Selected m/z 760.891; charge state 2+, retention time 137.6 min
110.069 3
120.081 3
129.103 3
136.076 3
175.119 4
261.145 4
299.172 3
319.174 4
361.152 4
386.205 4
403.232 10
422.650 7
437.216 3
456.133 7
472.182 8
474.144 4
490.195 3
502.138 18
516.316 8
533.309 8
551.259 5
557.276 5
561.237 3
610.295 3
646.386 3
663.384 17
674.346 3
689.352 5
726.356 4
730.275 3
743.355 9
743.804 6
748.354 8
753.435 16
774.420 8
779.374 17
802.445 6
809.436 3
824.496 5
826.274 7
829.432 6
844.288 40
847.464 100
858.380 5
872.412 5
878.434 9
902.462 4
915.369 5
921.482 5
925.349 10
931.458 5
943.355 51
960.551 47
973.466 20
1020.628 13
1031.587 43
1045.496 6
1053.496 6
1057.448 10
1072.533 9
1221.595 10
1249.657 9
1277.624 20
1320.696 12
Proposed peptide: EAAW[Dioxidation]AISNLTISGR [highly likely]
Formula: C65H105N19O23
Bonds covered: 9 of 13
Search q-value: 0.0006
Measured neutral mass: 1519.767 Da
Residues the ladder does not order: E1-A2, S7-N8, T10-I11, S12-G13
Assigned peaks: 175.119 [y1], 319.174 [y3], 361.152 [int AAW[Dioxidation]], 386.205 [int AISN], 472.182 [b4-H2O], 490.195 [b4], 533.309 [y5], 561.237 [b5], 646.386 [y6], 847.464 [y8], 960.551 [y9], 1031.587 [y10], 1249.657 [y11], 1320.696 [y12]

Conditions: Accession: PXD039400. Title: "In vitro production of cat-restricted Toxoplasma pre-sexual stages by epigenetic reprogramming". The study covers Homo sapiens and Toxoplasma gondii RH. Experimental condition: strain: RH AP2XII-1 mAID / AP2XI-2 mAID; material: infected human foreskin fibroblast cells; genotype: AP2XII-1 and AP2XI-2 conditional double knockdown (auxin-inducible degron); treatment: indole-3-acetic acid (AP2 depletion); time: 48 h; medium: DMEM with 10% fetal bovine serum. Cleaved with trypsin. Measurements were performed with Q Exactive HF as the instrument.